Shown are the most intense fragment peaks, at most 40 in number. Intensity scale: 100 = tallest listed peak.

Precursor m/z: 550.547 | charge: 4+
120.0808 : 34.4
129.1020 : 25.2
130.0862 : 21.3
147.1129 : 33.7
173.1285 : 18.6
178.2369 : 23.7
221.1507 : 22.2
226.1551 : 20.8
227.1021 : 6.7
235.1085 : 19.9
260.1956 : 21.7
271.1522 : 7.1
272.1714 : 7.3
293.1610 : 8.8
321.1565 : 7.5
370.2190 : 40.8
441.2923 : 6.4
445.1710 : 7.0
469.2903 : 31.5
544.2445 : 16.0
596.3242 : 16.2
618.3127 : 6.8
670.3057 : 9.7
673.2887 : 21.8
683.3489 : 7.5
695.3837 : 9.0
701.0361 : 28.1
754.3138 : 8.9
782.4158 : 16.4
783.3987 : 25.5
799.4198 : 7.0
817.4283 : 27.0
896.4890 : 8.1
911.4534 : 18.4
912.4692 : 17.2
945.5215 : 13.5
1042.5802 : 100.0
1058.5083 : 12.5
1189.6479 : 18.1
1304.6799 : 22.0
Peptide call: VNRVPESIDFPKEEEGILK
How sure: 0.99
Elemental formula: C98H159N25O32
Source protein: Isoleucine--tRNA ligase, cytoplasmic (LOC113503469, A0A7E5WKN8)
What each peak is: {"1042.5802": "y9", "370.2190": "b3", "120.0808": "F immonium", "147.1129": "y1", "469.2903": "b4", "817.4283": "y7", "129.1020": "y1-H2O", "1304.6799": "y11", "260.1956": "y2", "130.0862": "y1-NH3", "226.1551": "int. PK", "1189.6479": "y10", "782.4158": "b7", "945.5215": "y8", "670.3057": "int. PKEEEG", "695.3837": "b6", "271.1522": "int. NR", "799.4198": "y7-H2O", "227.1021": "int. PE", "441.2923": "a4"}

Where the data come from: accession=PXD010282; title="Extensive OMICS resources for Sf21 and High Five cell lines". The study covers Spodoptera frugiperda and Trichoplusia ni. Sample conditions: strain: High Five; material: cells; extract: tryptic peptides, high pH reversed-phase prefractionated; method: MaxQuant Andromeda peak list, HCD FTMS. Digestion enzyme: trypsin. Fragments with a clear isotope pattern were recalculated as singly charged ions.